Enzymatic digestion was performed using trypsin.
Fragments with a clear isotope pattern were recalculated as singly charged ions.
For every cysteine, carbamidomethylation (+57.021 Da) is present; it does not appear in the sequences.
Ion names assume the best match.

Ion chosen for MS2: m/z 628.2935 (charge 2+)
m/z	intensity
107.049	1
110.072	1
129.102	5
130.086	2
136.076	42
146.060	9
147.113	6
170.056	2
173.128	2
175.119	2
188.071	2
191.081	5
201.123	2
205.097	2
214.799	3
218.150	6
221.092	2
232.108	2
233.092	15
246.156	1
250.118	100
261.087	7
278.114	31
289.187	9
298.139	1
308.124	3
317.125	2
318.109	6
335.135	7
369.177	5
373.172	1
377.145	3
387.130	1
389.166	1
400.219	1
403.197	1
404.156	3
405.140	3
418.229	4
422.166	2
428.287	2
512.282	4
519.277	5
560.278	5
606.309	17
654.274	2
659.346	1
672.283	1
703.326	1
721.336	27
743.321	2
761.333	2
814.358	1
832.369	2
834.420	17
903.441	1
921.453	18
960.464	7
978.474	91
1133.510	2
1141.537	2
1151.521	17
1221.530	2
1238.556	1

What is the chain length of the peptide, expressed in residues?
12 residues.

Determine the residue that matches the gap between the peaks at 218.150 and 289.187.
With a residue mass of 71.037, alanine (A) matches the gap of 71.037.

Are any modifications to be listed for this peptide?
No modification to report.

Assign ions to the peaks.
y1-H2O = 129.102, y1-NH3 = 130.086, imm Y = 136.076, y1 = 147.113, y2-NH3 = 201.123, y2 = 218.150, internal YG = 221.092, a2 = 250.118, b2-NH3 = 261.087, b2 = 278.114, y3 = 289.187, internal YGS = 308.124, b3-H2O = 317.125, b3-NH3 = 318.109, b3 = 335.135, internal GSLD = 373.172, internal STEA = 389.166, y4-H2O = 400.219, b4-H2O = 404.156, b4-NH3 = 405.140, y4 = 418.229, b4 = 422.166, y5 = 519.277, y6 = 606.309, y7-H2O = 703.326, y7 = 721.336, y8 = 834.420, y9-H2O = 903.441, y9 = 921.453, y10-H2O = 960.464, y10 = 978.474, y11 = 1141.537

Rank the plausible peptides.
NYGSLDSTEAAK, almost certain, 99%

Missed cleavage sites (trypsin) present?
Missed sites: 0.

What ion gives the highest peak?
Peak at m/z 250.118, assigned a2: the first 2 residues (NY), charge 1+, minus CO.